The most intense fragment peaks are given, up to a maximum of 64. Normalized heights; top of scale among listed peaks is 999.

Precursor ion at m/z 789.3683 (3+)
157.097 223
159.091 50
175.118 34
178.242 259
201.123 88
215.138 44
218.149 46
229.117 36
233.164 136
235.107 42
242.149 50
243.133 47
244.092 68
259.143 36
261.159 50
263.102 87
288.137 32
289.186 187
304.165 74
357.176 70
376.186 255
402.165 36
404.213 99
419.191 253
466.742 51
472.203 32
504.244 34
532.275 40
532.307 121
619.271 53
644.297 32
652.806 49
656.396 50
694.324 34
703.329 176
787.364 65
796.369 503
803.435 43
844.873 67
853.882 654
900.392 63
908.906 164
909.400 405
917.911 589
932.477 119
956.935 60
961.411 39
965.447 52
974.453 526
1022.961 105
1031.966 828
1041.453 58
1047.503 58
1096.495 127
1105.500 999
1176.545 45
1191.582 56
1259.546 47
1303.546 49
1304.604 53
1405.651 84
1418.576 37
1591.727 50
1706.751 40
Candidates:
  (+43.01)-IFDLQDWTQEDERDKDAAK 80%
Peaks accounted for:
157.097: b1
159.091: immonium W
201.123: y2-NH3
218.149: y2
229.117: internal DL
235.107: internal FD-CO
242.149: internal LQ
244.092: internal QD
263.102: internal FD
289.186: y3
304.165: b2
357.176: internal DLQ
376.186: internal FDL
404.213: y4
419.191: b3
466.742: y8++
472.203: internal DLQD
504.244: internal FDLQ
532.275: b4
532.307: y5
644.297: y11-NH3++
652.806: y11++
694.324: y12-H2O++
703.329: y12++
787.364: y13-H2O++
796.369: y13++
803.435: y7
844.873: y14-H2O++
853.882: y14++
932.477: y8
965.447: y16-H2O++
974.453: y16++
1022.961: y17-H2O++
1031.966: y17++
1047.503: y9
1096.495: y18-H2O++
1105.500: y18++
1176.545: y10
1304.604: y11
1405.651: y12
1591.727: y13
1706.751: y14

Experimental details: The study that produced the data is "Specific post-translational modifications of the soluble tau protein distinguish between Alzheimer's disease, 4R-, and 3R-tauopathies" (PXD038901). Sampled organism(s): Homo sapiens. Conditions of this sample: material: post mortem brain cortex. Cleavage enzyme: trypsin. Instrument: Orbitrap Fusion Lumos; fragmentation: HCD.